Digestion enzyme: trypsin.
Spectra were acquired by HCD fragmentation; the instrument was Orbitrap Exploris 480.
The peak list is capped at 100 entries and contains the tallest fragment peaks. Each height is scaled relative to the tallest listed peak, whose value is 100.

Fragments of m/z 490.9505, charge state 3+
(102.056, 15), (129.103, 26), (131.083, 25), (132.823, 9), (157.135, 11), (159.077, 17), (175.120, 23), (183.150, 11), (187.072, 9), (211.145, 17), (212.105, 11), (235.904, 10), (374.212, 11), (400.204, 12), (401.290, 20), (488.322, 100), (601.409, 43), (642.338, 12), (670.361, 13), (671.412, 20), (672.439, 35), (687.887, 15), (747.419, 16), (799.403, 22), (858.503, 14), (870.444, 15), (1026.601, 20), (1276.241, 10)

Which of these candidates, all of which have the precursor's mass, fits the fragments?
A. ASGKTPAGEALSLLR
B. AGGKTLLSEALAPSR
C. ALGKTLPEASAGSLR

A
Compare the matched b and y ions: 12 for A, 1 for B and 1 for C.

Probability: 99%
Peak annotations: imm. E (102.056) | a2 (131.083) | b2 (159.077) | y1 (175.120) | internal GE (187.072) | b9^2+ (400.204) | y3 (401.290) | y4 (488.322) | y5 (601.409) | b8 (670.361) | y6 (672.439) | b9 (799.403) | y8 (858.503) | b10 (870.444) | y10 (1026.601)